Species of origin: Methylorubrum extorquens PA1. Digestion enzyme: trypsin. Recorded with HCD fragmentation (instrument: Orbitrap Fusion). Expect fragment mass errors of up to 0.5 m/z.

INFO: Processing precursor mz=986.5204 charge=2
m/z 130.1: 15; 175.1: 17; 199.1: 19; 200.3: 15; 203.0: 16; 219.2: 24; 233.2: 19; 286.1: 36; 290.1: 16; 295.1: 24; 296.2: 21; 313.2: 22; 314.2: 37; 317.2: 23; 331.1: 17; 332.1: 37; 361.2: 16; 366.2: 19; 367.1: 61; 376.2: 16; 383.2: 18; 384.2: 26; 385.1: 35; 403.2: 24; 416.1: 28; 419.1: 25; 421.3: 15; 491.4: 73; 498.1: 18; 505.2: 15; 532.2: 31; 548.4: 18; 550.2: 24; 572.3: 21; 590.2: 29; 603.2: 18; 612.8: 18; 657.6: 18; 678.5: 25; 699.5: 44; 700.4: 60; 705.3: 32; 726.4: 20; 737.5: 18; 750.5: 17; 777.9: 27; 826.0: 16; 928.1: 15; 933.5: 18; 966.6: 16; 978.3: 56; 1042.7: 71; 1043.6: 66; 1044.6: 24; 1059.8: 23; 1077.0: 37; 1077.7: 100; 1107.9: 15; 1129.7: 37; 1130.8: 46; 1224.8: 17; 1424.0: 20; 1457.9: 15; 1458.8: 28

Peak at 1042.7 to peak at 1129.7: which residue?
Observed difference: 87.0. Matching residue: serine (S). Residue mass: 87.0.

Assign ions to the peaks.
175.1 -> y1 +R, 317.2 -> y3 +AA, 699.5 -> y7, 1042.7 -> y10 +PFV, 1129.7 -> y11 +S, 1457.9 -> y15, 313.2 -> b3 +QIA, 384.2 -> b4 +A, 572.3 -> b6 +MG, 366.2 -> b4-H2O, 726.4 -> b8-H2O

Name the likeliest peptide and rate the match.
QIAAMGGDVSPFVPSVVAAR
Confidence: 0.99

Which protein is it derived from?
Phosphopantetheine adenylyltransferase (coaD, B7KU03), residues 140 to 159.